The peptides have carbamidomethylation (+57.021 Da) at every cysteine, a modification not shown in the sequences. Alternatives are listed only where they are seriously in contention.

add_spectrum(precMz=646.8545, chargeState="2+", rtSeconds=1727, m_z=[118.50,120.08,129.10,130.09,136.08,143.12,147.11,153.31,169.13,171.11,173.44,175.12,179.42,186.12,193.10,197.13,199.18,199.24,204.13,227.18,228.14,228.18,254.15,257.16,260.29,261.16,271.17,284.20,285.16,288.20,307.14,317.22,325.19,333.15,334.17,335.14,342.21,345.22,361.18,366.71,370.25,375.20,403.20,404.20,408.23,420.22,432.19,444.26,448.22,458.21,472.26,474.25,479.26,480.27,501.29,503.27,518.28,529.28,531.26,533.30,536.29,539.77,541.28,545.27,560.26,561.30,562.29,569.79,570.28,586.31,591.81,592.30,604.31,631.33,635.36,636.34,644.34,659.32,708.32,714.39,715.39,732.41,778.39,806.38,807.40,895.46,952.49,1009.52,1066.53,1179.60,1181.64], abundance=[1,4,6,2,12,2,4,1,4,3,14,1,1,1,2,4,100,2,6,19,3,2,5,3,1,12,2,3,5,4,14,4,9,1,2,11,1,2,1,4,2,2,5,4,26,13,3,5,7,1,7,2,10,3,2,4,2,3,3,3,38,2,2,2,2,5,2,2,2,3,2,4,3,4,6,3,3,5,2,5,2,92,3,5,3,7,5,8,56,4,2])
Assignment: IIGGGYPVGAFGGK [99%]
Elemental formula: C61H93N15O16; Monoisotopic mass: 1291.6925 Da; Error: +1.5 ppm; Matched intensity: 72%; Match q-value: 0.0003; Protein match: Glutamate-1-semialdehyde 2,1-aminomutase (hemL, Q8RFY7); Residues: 267-280; Neutral mass: 1291.694 Da; Order not fixed by the main ion series: none
Ions assigned: 147.11 -> y1; 204.13 -> y2; 261.16 -> y3; 408.23 -> y4; 479.26 -> y5; 536.29 -> y6; 635.36 -> y7; 732.41 -> y8; 366.71 -> y8 2+; 895.46 -> y9; 952.49 -> y10; 1009.52 -> y11; 1066.53 -> y12; 227.18 -> b2; 284.20 -> b3; 561.30 -> b6; 129.10 -> y1-H2O; 130.09 -> y1-NH3; 186.12 -> y2-H2O; 715.39 -> y8-NH3; 199.18 -> a2; 143.12 -> internal-IG-CO; 169.13 -> internal-PV-CO; 171.11 -> internal-IG; 197.13 -> internal-PV; 228.14 -> internal-IGG; 254.15 -> internal-PVG; 285.16 -> internal-IGGG; 325.19 -> internal-PVGA; 333.15 -> internal-GAFG; 335.14 -> internal-GGGY; 472.26 -> internal-PVGAF; 529.28 -> internal-PVGAFG; 120.08 -> Imm-F; 136.08 -> Imm-Y

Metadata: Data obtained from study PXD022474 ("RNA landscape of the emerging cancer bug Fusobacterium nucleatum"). Species of origin: Fusobacterium nucleatum subsp. nucleatum ATCC 23726. Sample details: strain: ATCC 23726. The proteins underwent trypsin digestion. MS/MS on Orbitrap Fusion, fragmentation by HCD.